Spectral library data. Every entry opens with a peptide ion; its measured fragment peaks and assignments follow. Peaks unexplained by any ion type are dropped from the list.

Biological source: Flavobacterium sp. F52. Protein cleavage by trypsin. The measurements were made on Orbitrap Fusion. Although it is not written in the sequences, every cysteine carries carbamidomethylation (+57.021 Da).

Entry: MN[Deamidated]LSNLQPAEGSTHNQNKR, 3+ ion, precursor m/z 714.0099
247.076 [7] [b2],
298.136 [3] [internal-PAE],
315.164 [3] [internal-LSN],
360.155 [8] [b3],
429.178 [3] [b4-H2O],
447.191 [3] [b4],
521.261 [6] [y9++],
543.221 [6] [b5-H2O],
544.209 [12] [b5-NH3],
561.230 [6] [b5],
585.783 [5] [y10++],
646.324 [3] [a6],
656.297 [3] [b6-H2O],
669.825 [100] [y12++],
674.314 [12] [b6],
708.007 [8] [prec-H2O+++],
708.340 [14] [prec-NH3+++],
724.845 [14] [y13-H2O++],
725.342 [28] [y13-NH3++],
733.855 [33] [y13++],
790.393 [19] [y14++],
790.896 [23] [y14++ isotope],
796.410 [4] [y6],
802.374 [7] [b7],
847.418 [23] [y15++],
882.426 [4] [y16-NH3++],
890.934 [32] [y16++],
947.476 [10] [y17++],
1004.986 [11] [y18++],
1338.643 [3] [y12]
Est. probability: 99%

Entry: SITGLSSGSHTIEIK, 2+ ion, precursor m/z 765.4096
260.197 [9] [y2],
272.160 [6] [internal-ITG],
302.174 [16] [b3],
341.181 [16] [b4-H2O],
359.190 [13] [b4],
371.226 [4] [y3-H2O],
372.220 [3] [y3-NH3],
383.167 [3] [internal-GSHT],
389.239 [11] [y3],
444.280 [13] [a5],
454.265 [10] [b5-H2O],
472.277 [12] [b5],
486.254 [4] [y9++],
502.321 [3] [y4],
529.776 [6] [y10++],
530.277 [6] [y10++ isotope],
559.311 [7] [b6],
586.318 [10] [y11++],
603.375 [10] [y5],
614.828 [28] [y12++],
635.821 [6] [b13++],
656.341 [9] [y13-H2O++],
665.350 [100] [y13++],
721.894 [6] [y14++],
722.391 [10] [y14++ isotope],
740.419 [5] [y6],
756.407 [23] [prec-H2O++],
827.456 [6] [y7],
884.479 [29] [y8],
971.512 [40] [y9],
1028.497 [4] [b11],
1040.527 [3] [y10-H2O],
1058.542 [86] [y10],
1171.634 [7] [y11],
1228.652 [13] [y12],
1329.683 [5] [y13],
1330.683 [7] [y13 isotope]
Est. probability: 99%

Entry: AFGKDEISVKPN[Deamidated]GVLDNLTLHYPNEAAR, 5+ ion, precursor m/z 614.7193
317.191 [7] [y3],
352.197 [10] [internal-TLH],
479.233 [11] [y8++],
519.254 [8] [b5],
560.277 [17] [y5],
586.292 [11] [y10++],
586.793 [17] [y10++ isotope],
640.301 [9] [y6-NH3],
642.836 [10] [y11++],
648.296 [17] [b6],
657.328 [100] [y6],
672.838 [10] [b13++],
673.341 [11] [b13++ isotope],
691.342 [6] [y12-NH3++],
699.863 [10] [y12++],
713.865 [7] [b14-NH3++],
722.376 [10] [b14++],
722.872 [11] [b14++ isotope],
748.364 [9] [y13-H2O++],
748.862 [10] [y13-NH3++],
757.366 [16] [y13++],
761.380 [9] [b7],
820.395 [42] [y7],
836.428 [11] [b16++],
848.417 [8] [b8],
884.447 [6] [b17-H2O++],
947.482 [8] [b9],
957.450 [20] [y8],
1070.542 [7] [y9]
Est. probability: 90%